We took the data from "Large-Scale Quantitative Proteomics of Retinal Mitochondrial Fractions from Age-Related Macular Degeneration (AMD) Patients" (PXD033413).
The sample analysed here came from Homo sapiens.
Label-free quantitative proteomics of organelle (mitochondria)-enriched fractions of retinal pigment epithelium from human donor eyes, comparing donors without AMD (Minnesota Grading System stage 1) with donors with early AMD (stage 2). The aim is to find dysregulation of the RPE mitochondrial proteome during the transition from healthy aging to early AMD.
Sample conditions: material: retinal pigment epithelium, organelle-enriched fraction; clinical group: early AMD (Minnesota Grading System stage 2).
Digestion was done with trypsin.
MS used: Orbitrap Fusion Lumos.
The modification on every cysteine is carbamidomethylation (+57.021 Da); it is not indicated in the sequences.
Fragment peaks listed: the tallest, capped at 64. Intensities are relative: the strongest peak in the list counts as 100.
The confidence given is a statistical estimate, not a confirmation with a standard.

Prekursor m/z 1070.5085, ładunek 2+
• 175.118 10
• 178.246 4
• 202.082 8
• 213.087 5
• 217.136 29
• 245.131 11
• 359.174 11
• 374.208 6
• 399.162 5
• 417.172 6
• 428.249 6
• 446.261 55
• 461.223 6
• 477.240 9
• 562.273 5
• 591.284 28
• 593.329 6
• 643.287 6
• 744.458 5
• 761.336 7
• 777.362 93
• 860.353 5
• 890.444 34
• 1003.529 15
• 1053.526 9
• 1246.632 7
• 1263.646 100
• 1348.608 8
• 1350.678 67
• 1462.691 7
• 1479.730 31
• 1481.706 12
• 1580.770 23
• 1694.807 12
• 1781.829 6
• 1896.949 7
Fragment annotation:
1263.646	y10
777.362	y6
1350.678	y11
890.444	y7
1479.730	y12
217.136	a2
591.284	y5
1580.770	y13
1003.529	y8
1694.807	y14
245.131	b2
359.174	b3
175.118	y1
477.240	y4
202.082	internal NS
1462.691	y12-NH3
1781.829	y15
374.208	internal PYL
643.287	b6-H2O
417.172	internal NSNT
860.353	b8-NH3
Proposed peptide: MLNSNTESPYLIWNNSTR
Confidence in the match: firm
Next best: none close
Mods: none | Elemental formula: C92H142N26O31S | Monoisotopic mass: 2139.0055 Da | Mass error: -1.4 ppm | Matched intensity: 78% | Bonds covered: 13 of 17 | Source protein: DnaJ homolog subfamily C member 13 (DNAJC13, O75165) | Precursor neutral mass: 2139.002 Da